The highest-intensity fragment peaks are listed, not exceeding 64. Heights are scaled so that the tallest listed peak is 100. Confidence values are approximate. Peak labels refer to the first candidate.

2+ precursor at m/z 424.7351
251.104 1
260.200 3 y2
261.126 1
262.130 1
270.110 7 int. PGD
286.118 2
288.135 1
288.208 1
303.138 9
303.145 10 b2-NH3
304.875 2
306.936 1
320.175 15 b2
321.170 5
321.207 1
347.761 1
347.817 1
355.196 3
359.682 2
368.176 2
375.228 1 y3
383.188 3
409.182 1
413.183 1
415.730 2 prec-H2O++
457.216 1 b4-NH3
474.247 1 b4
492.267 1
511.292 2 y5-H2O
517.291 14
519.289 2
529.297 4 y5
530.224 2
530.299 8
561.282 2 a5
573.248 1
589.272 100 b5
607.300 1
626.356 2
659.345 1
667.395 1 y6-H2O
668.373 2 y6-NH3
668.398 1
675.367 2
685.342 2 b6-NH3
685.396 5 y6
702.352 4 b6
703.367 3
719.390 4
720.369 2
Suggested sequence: YRPGDLK (95%)
Theoretical neutral mass: 847.4552 Da
Backbone bonds with an ion: 5 of 6
Species: Caulobacter vibrioides
Precursor neutral mass: 847.456 Da
Peptide ends: one end was not made by the enzyme

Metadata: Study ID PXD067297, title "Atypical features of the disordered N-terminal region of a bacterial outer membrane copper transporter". Derived from Caulobacter vibrioides NA1000. The sample: strain: NA1000; medium: PYE. Protease used: trypsin. Instrument | timsTOF Pro.